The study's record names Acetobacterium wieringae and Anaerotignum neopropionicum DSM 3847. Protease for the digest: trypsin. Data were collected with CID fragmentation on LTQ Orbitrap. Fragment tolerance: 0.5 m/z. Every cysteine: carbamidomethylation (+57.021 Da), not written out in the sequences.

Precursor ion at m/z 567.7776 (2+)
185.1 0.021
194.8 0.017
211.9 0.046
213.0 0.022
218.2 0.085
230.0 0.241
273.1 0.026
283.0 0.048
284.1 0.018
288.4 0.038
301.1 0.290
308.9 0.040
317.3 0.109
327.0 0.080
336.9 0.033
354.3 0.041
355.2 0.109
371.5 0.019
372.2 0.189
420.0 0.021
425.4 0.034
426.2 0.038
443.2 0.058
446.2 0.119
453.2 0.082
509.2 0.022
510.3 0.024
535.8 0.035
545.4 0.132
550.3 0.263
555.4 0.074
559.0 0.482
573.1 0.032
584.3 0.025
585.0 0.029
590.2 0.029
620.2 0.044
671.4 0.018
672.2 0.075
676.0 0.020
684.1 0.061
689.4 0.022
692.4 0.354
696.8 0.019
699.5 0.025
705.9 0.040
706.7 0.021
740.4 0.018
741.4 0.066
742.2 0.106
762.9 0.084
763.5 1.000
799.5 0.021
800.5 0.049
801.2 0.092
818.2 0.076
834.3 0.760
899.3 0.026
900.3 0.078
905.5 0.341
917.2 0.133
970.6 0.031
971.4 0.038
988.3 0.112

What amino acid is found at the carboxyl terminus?
K, lysine.

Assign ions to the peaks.
218.2 y2, 317.3 y3, 446.2 y4, 545.4 y5, 692.4 y6, 763.5 y7, 834.3 y8, 905.5 y9, 453.2 y9++, 510.3 y10++, 230.0 b2, 301.1 b3, 372.2 b4, 443.2 b5, 590.2 b6, 689.4 b7, 818.2 b8, 917.2 b9, 988.3 b10, 283.0 b3-H2O, 354.3 b4-H2O, 355.2 b4-NH3, 426.2 b5-NH3, 573.1 b6-NH3, 672.2 b7-NH3, 801.2 b8-NH3, 899.3 b9-H2O, 900.3 b9-NH3, 971.4 b10-NH3, 559.0 parent-H2O++

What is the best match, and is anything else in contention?
1. DNAAAM[Oxidation]VEVAK - almost certain

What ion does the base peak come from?
Peak at m/z 763.5, assigned y7: the last 7 residues (AMVEVAK), charge 1+.

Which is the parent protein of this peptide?
Acetyl-CoA decarbonylase/synthase complex subunit gamma (FXB42_03305, A0A5D0WUF0, Acetobacterium wieringae), residues 185 to 195.

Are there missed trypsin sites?
No missed sites.